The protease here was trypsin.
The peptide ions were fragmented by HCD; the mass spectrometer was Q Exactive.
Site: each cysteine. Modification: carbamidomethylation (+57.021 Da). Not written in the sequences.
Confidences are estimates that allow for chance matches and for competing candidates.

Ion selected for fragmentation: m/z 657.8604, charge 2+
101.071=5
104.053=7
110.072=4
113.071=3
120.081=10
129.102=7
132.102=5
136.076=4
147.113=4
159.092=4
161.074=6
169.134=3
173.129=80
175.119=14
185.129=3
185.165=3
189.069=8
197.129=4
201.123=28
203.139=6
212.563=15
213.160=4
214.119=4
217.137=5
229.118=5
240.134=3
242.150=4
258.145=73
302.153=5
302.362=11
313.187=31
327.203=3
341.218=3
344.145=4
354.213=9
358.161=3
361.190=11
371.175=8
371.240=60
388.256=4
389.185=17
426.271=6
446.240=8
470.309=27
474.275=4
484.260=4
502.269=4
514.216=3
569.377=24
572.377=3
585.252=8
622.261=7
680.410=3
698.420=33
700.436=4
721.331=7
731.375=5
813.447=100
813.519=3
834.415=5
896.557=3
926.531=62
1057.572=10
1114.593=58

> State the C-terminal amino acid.
R, arginine.

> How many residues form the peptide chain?
Length: 12 residues.

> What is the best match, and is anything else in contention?
SLGMIDEVVPVR
Probability: 99%

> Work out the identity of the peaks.
m/z 104.053: imm(M)
m/z 161.074: GM-CO internal
m/z 169.134: VP-CO internal
m/z 173.129: a2
m/z 175.119: y1
m/z 189.069: GM internal
m/z 197.129: VP internal
m/z 201.123: b2
m/z 229.118: ID internal
m/z 240.134: b3-H2O
m/z 258.145: b3
m/z 302.153: LGM internal
m/z 344.145: DEV internal
m/z 354.213: y3-NH3
m/z 358.161: IDE internal
m/z 361.190: a4
m/z 371.175: b4-H2O
m/z 371.240: y3
m/z 389.185: b4
m/z 470.309: y4
m/z 474.275: a5
m/z 484.260: b5-H2O
m/z 502.269: b5
m/z 569.377: y5
m/z 680.410: y6-H2O
m/z 698.420: y6
m/z 813.447: y7
m/z 926.531: y8
m/z 1057.572: y9
m/z 1114.593: y10

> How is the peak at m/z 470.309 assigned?
m/z 470.309 is identified as y4, representing the last 4 residues (VPVR), charge 1+.

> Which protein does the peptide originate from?
enoyl-CoA hydratase (JBJ86_02880, A0AAN5PHH2), residues 182 to 193; the same sequence is also encoded elsewhere (other genes: 3).

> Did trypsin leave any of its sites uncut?
Missed cleavages: none.

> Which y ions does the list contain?
y1, y3, y4, y5, y6, y7, y8, y9 and y10.